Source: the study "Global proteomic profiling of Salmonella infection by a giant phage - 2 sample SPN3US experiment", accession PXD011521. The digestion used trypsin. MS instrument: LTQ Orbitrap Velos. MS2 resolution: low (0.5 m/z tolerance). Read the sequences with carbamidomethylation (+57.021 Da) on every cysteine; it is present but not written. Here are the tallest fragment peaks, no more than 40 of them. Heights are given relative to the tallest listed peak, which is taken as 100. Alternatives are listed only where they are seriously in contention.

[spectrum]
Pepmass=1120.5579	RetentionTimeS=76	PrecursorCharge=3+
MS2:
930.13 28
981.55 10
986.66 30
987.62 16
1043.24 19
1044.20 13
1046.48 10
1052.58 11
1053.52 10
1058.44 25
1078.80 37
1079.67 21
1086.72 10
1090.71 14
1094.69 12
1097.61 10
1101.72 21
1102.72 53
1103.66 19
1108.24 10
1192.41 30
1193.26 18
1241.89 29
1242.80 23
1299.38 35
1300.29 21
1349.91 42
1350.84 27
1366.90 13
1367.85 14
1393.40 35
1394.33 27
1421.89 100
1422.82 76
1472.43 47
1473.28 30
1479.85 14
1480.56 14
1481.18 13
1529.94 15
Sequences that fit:
1. DANDTGSTDVQVALLTAQINHLQGHFAEHKK selected as M+1 (very likely)
Chemical formula: C144H228N44O49 | Monoisotopic mass: 3357.6702 Da | Explained intensity: 47% | Bond coverage: 13 of 30 | Stretches of unproven order: D1-A2, Q11-V12, T16-K31
Matched peaks:
1421.89  y26 2+
1472.43  y27 2+
1349.91  y24 2+
1078.80  y19 2+
1299.38  y23 2+
1393.40  y25 2+
986.66  y17 2+
1192.41  y21 2+
1241.89  y22 2+
930.13  y16 2+
1058.44  y29 3+
1043.24  y18 2+
1529.94  y28 2+